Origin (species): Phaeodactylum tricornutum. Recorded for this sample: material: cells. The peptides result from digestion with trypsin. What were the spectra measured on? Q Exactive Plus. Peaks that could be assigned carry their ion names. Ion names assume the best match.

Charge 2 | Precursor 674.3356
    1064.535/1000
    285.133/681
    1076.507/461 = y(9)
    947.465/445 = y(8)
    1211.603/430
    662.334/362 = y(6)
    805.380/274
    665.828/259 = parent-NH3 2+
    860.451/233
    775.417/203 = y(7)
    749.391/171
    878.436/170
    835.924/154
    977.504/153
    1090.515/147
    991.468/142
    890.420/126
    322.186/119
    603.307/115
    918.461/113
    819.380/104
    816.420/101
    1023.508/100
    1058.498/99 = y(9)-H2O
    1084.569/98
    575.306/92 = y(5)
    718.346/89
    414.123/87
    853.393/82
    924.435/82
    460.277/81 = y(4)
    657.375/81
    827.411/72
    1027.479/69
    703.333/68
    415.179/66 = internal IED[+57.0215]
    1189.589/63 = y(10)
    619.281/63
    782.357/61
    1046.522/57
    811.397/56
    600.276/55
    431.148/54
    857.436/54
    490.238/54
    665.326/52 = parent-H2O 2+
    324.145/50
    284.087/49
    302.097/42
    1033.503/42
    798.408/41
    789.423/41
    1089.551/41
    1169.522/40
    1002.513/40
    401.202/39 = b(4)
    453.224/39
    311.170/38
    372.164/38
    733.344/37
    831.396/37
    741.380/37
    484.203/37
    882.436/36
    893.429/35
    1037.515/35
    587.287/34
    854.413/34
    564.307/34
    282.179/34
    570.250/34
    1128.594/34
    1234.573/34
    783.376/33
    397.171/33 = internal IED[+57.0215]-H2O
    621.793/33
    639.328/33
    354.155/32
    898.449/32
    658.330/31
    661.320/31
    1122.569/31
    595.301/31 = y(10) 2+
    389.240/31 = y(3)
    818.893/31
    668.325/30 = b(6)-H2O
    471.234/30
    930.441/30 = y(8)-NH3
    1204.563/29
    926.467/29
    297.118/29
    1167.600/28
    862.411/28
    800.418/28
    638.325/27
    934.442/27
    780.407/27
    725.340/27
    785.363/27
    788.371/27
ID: ASIED[+57.0215]LSDAELK - 90%
Molecular formula: C56H94N14O24 | Precursor mass error: +0.1 ppm | Matched intensity: 25% | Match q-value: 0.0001 | Observed mass: 1346.657 Da | Order not shown by the fragments: A1-S2, E10-K12